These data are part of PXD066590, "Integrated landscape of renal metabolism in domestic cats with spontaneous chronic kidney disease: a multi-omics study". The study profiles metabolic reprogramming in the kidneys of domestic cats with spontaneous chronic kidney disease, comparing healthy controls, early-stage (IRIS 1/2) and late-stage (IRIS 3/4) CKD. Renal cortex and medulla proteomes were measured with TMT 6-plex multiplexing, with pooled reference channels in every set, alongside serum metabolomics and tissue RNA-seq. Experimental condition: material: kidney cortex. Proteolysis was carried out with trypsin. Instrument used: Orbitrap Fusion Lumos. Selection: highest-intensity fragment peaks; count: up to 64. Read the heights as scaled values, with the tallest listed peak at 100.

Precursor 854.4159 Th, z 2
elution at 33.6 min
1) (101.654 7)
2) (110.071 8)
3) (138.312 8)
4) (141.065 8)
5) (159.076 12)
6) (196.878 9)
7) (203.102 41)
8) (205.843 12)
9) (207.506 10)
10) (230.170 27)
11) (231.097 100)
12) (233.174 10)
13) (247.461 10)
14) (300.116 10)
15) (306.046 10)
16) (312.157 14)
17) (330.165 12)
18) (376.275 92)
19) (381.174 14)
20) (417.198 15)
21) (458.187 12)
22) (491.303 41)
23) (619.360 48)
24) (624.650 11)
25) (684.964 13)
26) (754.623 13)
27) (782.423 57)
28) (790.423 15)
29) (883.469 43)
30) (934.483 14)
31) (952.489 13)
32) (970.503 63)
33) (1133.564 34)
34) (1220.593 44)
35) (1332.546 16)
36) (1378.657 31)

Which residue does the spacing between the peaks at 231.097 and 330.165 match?
The gap amounts to 99.068; the matching residue is valine (V) at residue mass 99.068.

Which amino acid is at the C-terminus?
Residue: lysine (K).

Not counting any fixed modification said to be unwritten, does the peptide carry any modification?
Yes; a TMT 6/10/11-plex tag on K13.

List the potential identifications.
1. TEVSASYSTYQDK(tmt): very strong

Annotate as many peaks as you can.
y1+	376.275
y2+	491.303
y3+	619.360
y4+	782.423
y5+	883.469
y6+	970.503
y7+	1133.564
y8+	1220.593
y10+	1378.657
b2+	231.097
b3+	330.165
b4+	417.198
b12+	1332.546
y6-H2O+	952.489
b3-H2O+	312.157
a2+	203.102
int. SA-H2O	141.065
int. SA	159.076
cleaved tag	230.170

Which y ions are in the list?
y1, y2, y3, y4, y5, y6, y7, y8 and y10.